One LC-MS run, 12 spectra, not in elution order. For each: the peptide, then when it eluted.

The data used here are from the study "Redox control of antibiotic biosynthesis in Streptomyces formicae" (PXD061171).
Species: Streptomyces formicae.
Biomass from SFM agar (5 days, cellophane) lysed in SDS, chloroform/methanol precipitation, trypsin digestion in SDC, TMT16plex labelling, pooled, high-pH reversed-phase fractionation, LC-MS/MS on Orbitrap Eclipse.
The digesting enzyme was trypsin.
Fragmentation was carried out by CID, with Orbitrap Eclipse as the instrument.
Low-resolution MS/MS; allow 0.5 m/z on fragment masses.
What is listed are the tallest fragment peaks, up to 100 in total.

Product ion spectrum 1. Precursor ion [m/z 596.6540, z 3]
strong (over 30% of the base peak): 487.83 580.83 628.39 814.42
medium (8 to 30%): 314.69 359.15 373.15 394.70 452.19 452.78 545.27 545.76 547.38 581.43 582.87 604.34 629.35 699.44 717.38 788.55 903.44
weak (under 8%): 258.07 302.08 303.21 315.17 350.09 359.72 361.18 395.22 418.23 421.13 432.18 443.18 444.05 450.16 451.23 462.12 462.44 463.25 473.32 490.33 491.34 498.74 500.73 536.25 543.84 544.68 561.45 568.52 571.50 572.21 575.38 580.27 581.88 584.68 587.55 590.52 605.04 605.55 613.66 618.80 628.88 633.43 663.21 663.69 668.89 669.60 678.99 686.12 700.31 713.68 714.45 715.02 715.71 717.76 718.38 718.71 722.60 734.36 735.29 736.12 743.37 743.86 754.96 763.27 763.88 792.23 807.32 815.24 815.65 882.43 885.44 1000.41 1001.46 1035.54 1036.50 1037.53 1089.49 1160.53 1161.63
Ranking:
- (+304.21)-LDAIADADAPVEQR, probability 99%
Fragment matches: 314.69: y5++; 359.15: b4++; 394.70: b5++; 418.23: b1; 432.18: y3; 443.18: y8++; 452.19: b6++; 487.83: b7++; 500.73: y9++; 545.27: b8++; 580.83: b9++; 604.34: b3; 628.39: y5 or y12++; 699.44: y6 or b4-H2O; 717.38: b4; 743.37: b12++; 788.55: b5; 814.42: y7; 815.24: y7 M+1; 903.44: b6; 1000.41: y9; 1001.46: y9 M+1; 1089.49: b8; 1160.53: b9; 1161.63: b9 M+1
Eluted at 66.2 min

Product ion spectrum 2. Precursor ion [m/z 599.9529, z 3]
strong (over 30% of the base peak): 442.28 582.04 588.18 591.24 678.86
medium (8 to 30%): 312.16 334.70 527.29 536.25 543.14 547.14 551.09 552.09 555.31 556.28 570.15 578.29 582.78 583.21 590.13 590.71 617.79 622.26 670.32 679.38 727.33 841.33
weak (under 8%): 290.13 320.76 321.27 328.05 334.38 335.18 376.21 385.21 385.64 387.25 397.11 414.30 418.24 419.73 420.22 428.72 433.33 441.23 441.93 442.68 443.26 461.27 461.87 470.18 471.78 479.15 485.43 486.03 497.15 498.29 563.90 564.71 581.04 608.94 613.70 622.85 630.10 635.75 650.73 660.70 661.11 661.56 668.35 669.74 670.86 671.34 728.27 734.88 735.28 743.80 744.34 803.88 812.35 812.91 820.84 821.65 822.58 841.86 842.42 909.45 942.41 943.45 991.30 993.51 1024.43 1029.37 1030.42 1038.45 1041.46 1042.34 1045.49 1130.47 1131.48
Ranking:
- (+304.21)-HPETSTNGDGGEHR, probability 99%
Fragment matches: 312.16: y2; 334.70: b3++; 414.30: a1; 441.23: y3; 442.28: b1; 471.78: y9++; 498.29: y4; 527.29: b7-H2O++; 536.25: b7++; 555.31: y5; 556.28: y5 M+1; 622.26: b9++; 668.35: b3; 670.32: y6; 678.86: y13++; 727.33: y7; 728.27: y7 M+1; 812.35: b13++; 841.33: y8; 942.41: y9; 943.45: y9 M+1; 1029.37: y10; 1030.42: y10 M+1; 1130.47: y11; 1131.48: y11 M+1
Eluted at 21.8 min

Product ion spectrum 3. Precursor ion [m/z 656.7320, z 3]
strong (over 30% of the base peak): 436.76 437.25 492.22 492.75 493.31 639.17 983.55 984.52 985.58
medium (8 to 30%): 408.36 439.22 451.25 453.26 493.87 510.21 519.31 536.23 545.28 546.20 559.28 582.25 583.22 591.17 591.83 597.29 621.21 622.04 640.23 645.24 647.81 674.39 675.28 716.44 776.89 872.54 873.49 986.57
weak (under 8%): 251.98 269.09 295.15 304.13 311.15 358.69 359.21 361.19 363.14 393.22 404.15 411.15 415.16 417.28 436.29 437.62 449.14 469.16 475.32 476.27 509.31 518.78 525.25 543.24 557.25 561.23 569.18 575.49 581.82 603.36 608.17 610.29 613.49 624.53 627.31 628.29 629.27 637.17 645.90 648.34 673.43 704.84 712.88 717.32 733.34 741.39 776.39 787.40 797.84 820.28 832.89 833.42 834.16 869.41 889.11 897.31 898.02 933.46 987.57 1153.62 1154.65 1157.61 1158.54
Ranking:
- (+304.21)-GLLQVGLPVLEGALER, probability 99%
Fragment matches: 304.13: y2; 408.36: b5++; 417.28: y3; 436.76: b6++; 475.32: b2; 492.22: y9++; 493.31: b7++; 545.28: y5; 591.83: b9++; 639.17: b10-H2O++; 647.81: b10++; 674.39: y6; 716.44: b4; 717.32: b4 M+1; 776.89: b13++; 787.40: y7; 872.54: b6; 873.49: b6 M+1; 983.55: y9; 1153.62: y11
Eluted at 106.2 min

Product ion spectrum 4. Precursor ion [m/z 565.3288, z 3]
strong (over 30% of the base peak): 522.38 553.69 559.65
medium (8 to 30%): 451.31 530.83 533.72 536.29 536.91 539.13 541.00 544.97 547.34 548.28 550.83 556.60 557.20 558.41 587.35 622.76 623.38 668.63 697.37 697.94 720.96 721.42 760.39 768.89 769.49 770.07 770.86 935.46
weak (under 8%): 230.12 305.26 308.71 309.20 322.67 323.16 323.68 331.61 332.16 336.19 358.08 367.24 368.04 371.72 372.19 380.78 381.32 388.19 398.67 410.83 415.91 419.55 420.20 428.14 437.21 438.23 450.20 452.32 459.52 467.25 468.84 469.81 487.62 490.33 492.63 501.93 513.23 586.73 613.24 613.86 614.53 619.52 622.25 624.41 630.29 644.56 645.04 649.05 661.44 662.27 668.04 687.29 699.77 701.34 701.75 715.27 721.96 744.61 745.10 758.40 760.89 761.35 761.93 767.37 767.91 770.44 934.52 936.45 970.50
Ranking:
- (+304.21)-TIAATGDHTAK(+304.21), probability 99%
Fragment matches: 451.31: y1; 452.32: y1 M+1; 522.38: y2; 536.29: b8++; 559.65: p-H2O+++; 622.76: b10++; 623.38: y3; 624.41: y3 M+1; 645.04: y10++; 661.44: b4; 760.39: y4; 934.52: b7
Eluted at 43.8 min

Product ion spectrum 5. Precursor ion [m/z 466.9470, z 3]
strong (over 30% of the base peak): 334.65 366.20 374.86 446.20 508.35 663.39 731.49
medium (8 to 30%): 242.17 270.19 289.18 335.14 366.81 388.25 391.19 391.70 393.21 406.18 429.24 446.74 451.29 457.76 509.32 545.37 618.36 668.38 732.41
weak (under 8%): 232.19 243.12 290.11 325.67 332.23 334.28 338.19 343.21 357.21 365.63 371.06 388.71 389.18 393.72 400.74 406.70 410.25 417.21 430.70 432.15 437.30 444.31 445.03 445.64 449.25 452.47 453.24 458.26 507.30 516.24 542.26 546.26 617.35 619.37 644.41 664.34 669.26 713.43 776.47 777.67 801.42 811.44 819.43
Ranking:
- (+304.21)-LAELC(+57.02)GK(+304.21), probability 95%
Fragment matches: 334.65: y3++; 366.20: b4++; 391.19: y4++; 437.30: b5-H2O++; 446.20: b5++; 451.29: y1; 452.47: y1 M+1; 508.35: y2; 509.32: y2 M+1; 618.36: b3; 619.37: b3 M+1; 668.38: y3; 669.26: y3 M+1; 731.49: b4; 732.41: b4 M+1
Eluted at 67.0 min

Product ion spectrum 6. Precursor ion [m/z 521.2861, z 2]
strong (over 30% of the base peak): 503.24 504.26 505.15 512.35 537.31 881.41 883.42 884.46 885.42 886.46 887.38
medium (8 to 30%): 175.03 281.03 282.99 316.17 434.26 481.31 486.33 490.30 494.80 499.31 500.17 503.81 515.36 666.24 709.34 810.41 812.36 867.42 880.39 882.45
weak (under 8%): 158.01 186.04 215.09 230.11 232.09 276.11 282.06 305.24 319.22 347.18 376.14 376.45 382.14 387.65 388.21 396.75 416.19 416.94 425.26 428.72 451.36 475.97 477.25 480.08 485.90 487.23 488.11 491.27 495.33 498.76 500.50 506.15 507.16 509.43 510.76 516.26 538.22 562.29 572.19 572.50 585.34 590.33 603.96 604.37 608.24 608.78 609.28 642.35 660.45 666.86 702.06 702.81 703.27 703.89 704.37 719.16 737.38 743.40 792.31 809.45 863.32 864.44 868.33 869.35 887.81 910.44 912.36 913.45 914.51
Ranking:
- (+304.21)-AEGFTGR, probability 99%
Fragment matches: 175.03: y1; 215.09: y2-NH3; 232.09: y2; 316.17: y3-NH3; 376.14: b1; 477.25: a2; 505.15: b2; 506.15: b2 M+1; 512.35: p-H2O++; 537.31: y5; 538.22: y5 M+1; 562.29: b3; 666.24: y6; 709.34: b4; 810.41: b5; 867.42: b6; 868.33: b6 M+1
Eluted at 43.6 min

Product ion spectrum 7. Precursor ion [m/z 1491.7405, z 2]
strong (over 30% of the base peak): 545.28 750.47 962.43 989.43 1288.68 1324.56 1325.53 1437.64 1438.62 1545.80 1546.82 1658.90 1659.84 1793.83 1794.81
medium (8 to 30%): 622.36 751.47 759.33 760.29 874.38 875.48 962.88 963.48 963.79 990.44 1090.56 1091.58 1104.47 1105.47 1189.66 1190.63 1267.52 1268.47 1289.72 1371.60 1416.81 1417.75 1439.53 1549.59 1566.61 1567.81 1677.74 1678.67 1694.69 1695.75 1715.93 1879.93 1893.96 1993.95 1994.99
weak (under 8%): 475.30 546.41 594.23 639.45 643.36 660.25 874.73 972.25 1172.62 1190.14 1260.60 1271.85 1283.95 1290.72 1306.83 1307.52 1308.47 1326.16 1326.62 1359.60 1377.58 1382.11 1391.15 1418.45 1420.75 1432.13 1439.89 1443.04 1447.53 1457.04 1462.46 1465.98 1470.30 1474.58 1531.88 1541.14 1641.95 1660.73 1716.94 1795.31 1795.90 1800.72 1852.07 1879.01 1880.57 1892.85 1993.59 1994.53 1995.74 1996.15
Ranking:
- (+304.21)-LGFQPDQVVQEIGYDDDVDQELR, probability 99%
Fragment matches: 475.30: b2; 545.28: y4; 546.41: y4 M+1; 622.36: b3; 643.36: y5-NH3; 660.25: y5; 750.47: b4; 751.47: b4 M+1; 759.33: y6; 760.29: y6 M+1; 874.38: y7; 962.43: b6; 989.43: y8; 990.44: y8 M+1; 1090.56: b7; 1091.58: b7 M+1; 1104.47: y9; 1105.47: y9 M+1; 1172.62: b8-NH3; 1189.66: b8; 1267.52: y10; 1288.68: b9; 1289.72: b9 M+1; 1307.52: y11-NH3; 1308.47: y11-NH3 M+1; 1324.56: y11; 1325.53: y11 M+1; 1416.81: b10; 1417.75: b10 M+1; 1437.64: y12; 1438.62: y12 M+1; 1545.80: b11; 1546.82: b11 M+1; 1549.59: y13-NH3; 1566.61: y13; 1567.81: y13 M+1; 1641.95: b12-NH3; 1658.90: b12; 1677.74: y14-NH3; 1694.69: y14; 1695.75: y14 M+1; 1715.93: b13; 1716.94: b13 M+1; 1793.83: y15; 1794.81: y15 M+1; 1879.01: b14; 1892.85: y16; 1993.95: b15
Eluted at 92.3 min

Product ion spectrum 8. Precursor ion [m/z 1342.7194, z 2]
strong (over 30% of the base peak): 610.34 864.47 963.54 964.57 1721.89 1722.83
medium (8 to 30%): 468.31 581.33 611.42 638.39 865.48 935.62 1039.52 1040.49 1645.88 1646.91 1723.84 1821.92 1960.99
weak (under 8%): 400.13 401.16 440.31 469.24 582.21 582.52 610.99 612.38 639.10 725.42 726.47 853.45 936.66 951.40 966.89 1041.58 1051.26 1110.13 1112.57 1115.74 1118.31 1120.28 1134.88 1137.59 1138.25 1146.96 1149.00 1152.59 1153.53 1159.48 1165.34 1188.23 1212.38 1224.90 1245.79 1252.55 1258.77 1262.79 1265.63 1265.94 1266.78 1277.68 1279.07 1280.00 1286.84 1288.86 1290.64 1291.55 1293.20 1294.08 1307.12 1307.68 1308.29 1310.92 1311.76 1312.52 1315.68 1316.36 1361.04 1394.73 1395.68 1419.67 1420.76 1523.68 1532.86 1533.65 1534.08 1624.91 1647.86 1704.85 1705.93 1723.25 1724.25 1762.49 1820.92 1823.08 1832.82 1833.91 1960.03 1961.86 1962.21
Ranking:
- (+304.21)-YLGPEVPTEELLWQDPLPQR, probability 99%
Fragment matches: 400.13: y3; 440.31: a1; 468.31: b1; 469.24: b1 M+1; 581.33: b2; 582.21: b2 M+1; 610.34: y5 or a3; 638.39: b3; 725.42: y6; 726.47: y6 M+1; 853.45: y7; 864.47: b5; 865.48: b5 M+1; 935.62: a6; 963.54: b6; 1039.52: y8; 1152.59: y9; 1265.63: y10; 1290.64: b9; 1291.55: b9 M+1; 1394.73: y11; 1419.67: b10; 1420.76: b10 M+1; 1532.86: b11; 1624.91: y13; 1645.88: b12; 1704.85: y14-NH3; 1705.93: y14-NH3 M+1; 1721.89: y14; 1820.92: y15; 1960.03: b14
Eluted at 97.3 min

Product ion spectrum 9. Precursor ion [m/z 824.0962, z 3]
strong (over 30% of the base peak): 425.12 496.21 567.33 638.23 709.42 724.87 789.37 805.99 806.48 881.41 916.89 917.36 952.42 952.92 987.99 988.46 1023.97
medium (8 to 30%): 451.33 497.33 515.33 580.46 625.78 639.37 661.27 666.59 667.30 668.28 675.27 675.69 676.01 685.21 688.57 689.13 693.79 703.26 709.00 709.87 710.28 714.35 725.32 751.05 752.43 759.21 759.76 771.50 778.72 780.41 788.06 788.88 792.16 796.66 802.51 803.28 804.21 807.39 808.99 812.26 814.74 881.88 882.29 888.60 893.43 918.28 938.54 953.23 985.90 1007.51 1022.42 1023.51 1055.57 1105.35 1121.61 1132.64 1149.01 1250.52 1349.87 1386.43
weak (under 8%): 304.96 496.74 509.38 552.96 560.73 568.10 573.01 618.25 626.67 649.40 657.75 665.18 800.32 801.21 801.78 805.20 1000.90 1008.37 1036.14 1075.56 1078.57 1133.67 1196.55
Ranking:
- (+304.21)-SGQTTDLNEVVEALAAAAYSR, probability 99%
Fragment matches: 425.12: y3; 496.21: y4; 567.33: y5; 638.23: y6; 639.37: y6 M+1; 661.27: b4-NH3; 675.27: b10++ or y13++; 709.42: y7; 724.87: b11++; 788.88: y15++; 881.41: b14++; 893.43: y9; 916.89: b15++; 952.42: b16++; 987.99: b17++; 1007.51: b7; 1022.42: y10; 1023.97: b18++; 1105.35: b19++; 1121.61: y11 or b8; 1250.52: b9; 1349.87: y13 or b10
Eluted at 104.5 min

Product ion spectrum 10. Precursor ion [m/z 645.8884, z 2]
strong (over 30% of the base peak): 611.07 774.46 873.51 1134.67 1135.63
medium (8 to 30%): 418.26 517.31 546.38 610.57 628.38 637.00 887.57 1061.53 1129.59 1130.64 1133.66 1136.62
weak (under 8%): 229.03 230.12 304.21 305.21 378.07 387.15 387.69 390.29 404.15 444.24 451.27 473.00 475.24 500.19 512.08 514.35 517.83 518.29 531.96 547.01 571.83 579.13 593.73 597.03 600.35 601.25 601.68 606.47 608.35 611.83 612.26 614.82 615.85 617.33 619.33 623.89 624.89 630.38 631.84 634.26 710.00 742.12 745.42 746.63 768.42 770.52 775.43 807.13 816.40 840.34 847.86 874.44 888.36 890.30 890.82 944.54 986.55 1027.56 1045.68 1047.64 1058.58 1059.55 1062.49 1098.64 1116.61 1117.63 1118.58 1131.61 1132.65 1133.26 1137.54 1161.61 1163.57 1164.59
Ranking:
- (+304.21)-IGAVELGTAR, probability 99%
Fragment matches: 387.15: y4-NH3; 390.29: a1; 418.26: b1; 475.24: b2; 517.31: y5; 546.38: b3; 628.38: y6-H2O or b4-NH3; 637.00: p-H2O++; 745.42: y7; 774.46: b5; 775.43: b5 M+1; 816.40: y8; 873.51: y9; 874.44: y9 M+1; 887.57: b6; 944.54: b7; 1045.68: b8; 1098.64: b9-H2O; 1116.61: b9; 1117.63: b9 M+1
Eluted at 64.2 min

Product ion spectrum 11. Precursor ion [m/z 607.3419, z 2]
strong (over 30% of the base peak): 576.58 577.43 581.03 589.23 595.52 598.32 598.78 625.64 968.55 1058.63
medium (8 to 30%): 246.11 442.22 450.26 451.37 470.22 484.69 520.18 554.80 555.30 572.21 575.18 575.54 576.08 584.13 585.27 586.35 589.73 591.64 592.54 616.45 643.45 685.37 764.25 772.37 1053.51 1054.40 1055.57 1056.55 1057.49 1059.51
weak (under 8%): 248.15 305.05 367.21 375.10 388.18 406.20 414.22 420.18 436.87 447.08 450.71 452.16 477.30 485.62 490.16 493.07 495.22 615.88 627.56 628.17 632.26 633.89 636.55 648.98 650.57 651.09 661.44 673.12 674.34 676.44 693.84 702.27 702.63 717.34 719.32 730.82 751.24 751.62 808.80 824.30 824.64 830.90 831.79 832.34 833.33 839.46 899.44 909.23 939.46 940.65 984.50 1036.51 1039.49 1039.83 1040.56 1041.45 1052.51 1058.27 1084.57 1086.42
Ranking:
- (+304.21)-HFLHEAR, probability 98%
Fragment matches: 246.11: y2; 375.10: y3; 414.22: a1; 442.22: b1; 495.22: y4-NH3; 589.23: b2; 598.32: p-H2O++; 625.64: y5; 772.37: y6; 839.46: b4; 968.55: b5; 1039.49: b6
Eluted at 38.6 min

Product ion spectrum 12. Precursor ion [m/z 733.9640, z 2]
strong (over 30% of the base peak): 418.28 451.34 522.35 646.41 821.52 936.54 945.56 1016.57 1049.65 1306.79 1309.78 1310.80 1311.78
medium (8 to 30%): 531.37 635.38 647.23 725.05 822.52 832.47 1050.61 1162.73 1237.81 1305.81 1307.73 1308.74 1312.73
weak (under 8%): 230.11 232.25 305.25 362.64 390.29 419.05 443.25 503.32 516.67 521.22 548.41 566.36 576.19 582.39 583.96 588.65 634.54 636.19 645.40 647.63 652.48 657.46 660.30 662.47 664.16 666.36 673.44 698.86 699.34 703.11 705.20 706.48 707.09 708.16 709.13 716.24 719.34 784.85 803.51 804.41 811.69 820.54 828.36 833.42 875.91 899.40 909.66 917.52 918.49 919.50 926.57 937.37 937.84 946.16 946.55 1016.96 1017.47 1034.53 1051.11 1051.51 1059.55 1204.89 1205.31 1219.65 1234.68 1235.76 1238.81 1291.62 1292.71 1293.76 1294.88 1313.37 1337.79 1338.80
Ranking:
- (+304.21)-LIDWLAK(+304.21), probability 99%
Fragment matches: 390.29: a1; 418.28: b1; 451.34: y1; 522.35: y2; 531.37: b2; 635.38: y3; 636.19: y3 M+1; 646.41: b3; 647.23: b3 M+1; 725.05: p-H2O++; 821.52: y4; 822.52: y4 M+1; 832.47: b4; 833.42: b4 M+1; 917.52: a5; 919.50: y5-NH3; 936.54: y5; 937.37: y5 M+1; 945.56: b5; 1016.57: b6; 1049.65: y6; 1050.61: y6 M+1
Eluted at 97.1 min